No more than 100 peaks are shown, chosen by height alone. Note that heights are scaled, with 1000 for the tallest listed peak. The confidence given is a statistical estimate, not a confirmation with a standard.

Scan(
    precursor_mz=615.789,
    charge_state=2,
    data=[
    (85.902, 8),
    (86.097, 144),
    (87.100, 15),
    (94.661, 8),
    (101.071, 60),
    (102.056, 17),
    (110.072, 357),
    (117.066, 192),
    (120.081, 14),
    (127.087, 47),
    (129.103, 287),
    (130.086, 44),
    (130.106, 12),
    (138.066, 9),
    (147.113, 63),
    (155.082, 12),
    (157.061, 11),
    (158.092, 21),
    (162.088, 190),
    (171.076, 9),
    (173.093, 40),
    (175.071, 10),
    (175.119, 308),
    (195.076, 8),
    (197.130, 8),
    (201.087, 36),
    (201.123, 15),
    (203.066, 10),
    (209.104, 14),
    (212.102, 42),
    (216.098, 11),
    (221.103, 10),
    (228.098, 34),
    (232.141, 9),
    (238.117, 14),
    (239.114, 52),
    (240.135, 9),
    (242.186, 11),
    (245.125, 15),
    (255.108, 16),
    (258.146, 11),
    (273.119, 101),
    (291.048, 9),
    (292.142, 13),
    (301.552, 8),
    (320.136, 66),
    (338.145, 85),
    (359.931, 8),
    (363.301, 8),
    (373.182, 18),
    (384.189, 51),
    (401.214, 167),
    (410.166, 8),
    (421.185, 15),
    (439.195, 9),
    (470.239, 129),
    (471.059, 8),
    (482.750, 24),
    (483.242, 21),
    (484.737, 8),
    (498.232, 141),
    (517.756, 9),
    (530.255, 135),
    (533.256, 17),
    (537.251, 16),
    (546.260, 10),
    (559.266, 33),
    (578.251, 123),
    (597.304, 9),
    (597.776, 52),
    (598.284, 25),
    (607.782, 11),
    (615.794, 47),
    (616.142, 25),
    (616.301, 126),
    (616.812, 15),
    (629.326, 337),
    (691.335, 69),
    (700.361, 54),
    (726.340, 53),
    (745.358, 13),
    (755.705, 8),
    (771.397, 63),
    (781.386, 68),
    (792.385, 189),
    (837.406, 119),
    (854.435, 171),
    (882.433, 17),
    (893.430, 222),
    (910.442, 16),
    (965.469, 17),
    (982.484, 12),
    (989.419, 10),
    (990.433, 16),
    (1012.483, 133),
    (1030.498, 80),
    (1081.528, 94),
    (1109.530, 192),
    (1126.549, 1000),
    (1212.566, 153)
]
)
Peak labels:
175.119,y1+
578.251,y5+
691.335,y6+
792.385,y7+
893.430,y8+
1030.498,y9+
201.087,b2+
338.145,b3+
439.195,b4+
158.092,y1-NH3+
273.119,y2-NH3+
1012.483,y9-H2O+
320.136,b3-H2O+
421.185,b4-H2O+
102.056,a1+
173.093,a2+
86.097,immonium L/I
110.072,immonium H
87.100,immonium L/I iso1
Ranking: {"EAHTTISSNDR": "secure, 99%"}
Molecular formula: C48H79N17O21
Theoretical neutral mass: 1229.5636 Da
Backbone bonds with an ion: 6 of 10
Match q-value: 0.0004
Organism: Mus musculus
Order not fixed by the main ion series: E1-A2, S7-D10

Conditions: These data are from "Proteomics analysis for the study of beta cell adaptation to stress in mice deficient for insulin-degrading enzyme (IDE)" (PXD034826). Taxon: Mus musculus. Experimental condition: strain: NOD; material: pancreatic islets. Peptides were generated by digestion with trypsin. The spectra were recorded on timsTOF. Where isotope peaks gave a fragment's charge, it was converted to its singly charged m/z.